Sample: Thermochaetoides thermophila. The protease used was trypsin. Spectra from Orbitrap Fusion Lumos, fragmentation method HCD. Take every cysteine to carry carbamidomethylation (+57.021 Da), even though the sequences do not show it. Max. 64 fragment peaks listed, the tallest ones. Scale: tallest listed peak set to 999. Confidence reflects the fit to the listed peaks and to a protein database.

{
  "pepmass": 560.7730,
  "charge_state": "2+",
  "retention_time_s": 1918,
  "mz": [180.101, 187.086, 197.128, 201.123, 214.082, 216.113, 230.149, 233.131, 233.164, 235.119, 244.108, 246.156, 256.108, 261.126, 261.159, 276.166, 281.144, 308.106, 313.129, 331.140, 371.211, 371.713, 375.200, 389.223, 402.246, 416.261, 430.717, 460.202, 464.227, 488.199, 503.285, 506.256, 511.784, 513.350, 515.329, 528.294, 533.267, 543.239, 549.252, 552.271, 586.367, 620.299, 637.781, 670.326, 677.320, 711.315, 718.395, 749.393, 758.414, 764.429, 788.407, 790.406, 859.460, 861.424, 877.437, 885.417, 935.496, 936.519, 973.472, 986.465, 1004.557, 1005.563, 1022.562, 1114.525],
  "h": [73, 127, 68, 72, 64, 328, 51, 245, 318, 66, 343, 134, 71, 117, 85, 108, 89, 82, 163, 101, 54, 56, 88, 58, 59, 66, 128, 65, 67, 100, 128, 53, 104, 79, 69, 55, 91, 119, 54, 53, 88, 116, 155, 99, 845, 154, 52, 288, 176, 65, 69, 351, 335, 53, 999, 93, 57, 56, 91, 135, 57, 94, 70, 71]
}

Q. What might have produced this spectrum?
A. GWSLGNTETR
Certainty: 99%
Alternatives: n/a

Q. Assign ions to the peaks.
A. int. SL = 201.123; a2 = 216.113; b2 = 244.108; y2 = 276.166; b3-H2O = 313.129; b3 = 331.140; y4 = 506.256; y5 = 620.299; y6 = 677.320; y7 = 790.406; y8 = 877.437
Apparently also in the isolation window: FLFCQTSQHSAEAR [z=3] - y2 = 246.156; b2 = 261.159; y3 = 375.200; y5 = 533.267; y6 = 670.326; y8 = 885.417; y9 = 986.465; y10 = 1114.525